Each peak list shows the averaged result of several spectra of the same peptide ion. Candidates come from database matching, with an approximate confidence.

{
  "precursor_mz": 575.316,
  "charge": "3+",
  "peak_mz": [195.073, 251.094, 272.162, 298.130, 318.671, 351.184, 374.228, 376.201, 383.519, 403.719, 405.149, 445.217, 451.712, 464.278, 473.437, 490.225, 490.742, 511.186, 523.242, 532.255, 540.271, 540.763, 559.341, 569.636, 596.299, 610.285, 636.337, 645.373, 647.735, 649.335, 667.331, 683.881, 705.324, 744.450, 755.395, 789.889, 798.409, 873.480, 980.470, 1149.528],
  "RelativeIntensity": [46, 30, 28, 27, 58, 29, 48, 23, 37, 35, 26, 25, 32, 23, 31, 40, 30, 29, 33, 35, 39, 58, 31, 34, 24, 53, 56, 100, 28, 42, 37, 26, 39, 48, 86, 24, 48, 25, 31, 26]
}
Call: KIDAHANTEVSALVQK (0.90)
Modifications: none
Molecular formula: C74H126N22O25
Matched intensity: 43%
Fragment ions:
y3 374.228
y6 645.373
y7 744.450
y8 873.480
y15++ 798.409
b6 636.337
b6++ 318.671
b9 980.470
b9++ 490.742
b10++ 540.271
y15-NH3++ 789.889
b11-NH3 1149.528
b12-H2O++ 610.285
b13-NH3++ 667.331
prec-NH3+++ 569.636

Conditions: The sample was obtained from Zea mays. Note that fragmentation was by CID.